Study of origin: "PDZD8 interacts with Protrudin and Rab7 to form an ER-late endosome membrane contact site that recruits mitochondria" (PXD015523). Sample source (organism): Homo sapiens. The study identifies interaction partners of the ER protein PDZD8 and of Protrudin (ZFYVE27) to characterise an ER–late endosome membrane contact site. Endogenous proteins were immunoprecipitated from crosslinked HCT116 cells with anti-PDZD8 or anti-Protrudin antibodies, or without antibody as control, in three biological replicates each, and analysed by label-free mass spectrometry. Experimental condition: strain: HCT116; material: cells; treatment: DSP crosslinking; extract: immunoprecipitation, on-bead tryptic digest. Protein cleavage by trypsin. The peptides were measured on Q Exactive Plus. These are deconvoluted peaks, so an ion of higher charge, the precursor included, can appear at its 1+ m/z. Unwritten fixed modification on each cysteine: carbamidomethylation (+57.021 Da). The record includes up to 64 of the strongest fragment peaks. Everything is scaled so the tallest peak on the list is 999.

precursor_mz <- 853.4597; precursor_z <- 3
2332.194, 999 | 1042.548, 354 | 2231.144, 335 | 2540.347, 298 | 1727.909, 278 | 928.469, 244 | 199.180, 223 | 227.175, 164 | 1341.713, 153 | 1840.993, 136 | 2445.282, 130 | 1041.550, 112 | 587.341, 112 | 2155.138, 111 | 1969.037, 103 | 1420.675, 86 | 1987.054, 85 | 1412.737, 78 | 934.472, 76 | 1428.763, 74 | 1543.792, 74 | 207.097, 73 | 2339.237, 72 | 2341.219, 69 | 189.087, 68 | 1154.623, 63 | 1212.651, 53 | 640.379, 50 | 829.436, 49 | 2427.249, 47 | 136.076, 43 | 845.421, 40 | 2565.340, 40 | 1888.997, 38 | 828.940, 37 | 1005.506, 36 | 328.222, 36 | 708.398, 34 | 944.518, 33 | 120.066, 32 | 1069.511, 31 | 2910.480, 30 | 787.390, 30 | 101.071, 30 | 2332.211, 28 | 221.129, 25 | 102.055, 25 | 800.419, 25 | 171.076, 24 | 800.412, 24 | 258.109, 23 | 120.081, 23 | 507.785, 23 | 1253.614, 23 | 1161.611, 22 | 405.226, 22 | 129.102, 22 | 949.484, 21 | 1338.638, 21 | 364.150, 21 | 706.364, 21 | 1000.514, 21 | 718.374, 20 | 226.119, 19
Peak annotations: {"Imm-Q": 101.071, "Imm-F": 120.081, "a2": 199.180, "b2": 227.175, "b3": 328.222, "int TFD": 364.150, "b6": 718.374, "y16^2+": 828.940, "y16^2+ 13C": 829.436, "y10-H2O": 1041.550, "y20^2+": 1042.548, "y14": 1428.763, "y15": 1543.792, "y17": 1727.909, "y18": 1840.993, "y19": 1969.037, "y21": 2231.144, "y22": 2332.194, "y23-H2O": 2427.249, "y23": 2445.282}
Putative peptide: ILTFDQLALDSPKGCGTVLLSGPR [fairly confident]
Modified residues: only the fixed ones | Formula: C113H188N30O35S | Monoisotopic mass: 2557.3574 Da | Precursor mass error: -0.1 ppm | Explained intensity: 57% | Protein match: Large ribosomal subunit protein eL18 (RPL18, Q07020) | Protein positions: 120-143 | Species: Homo sapiens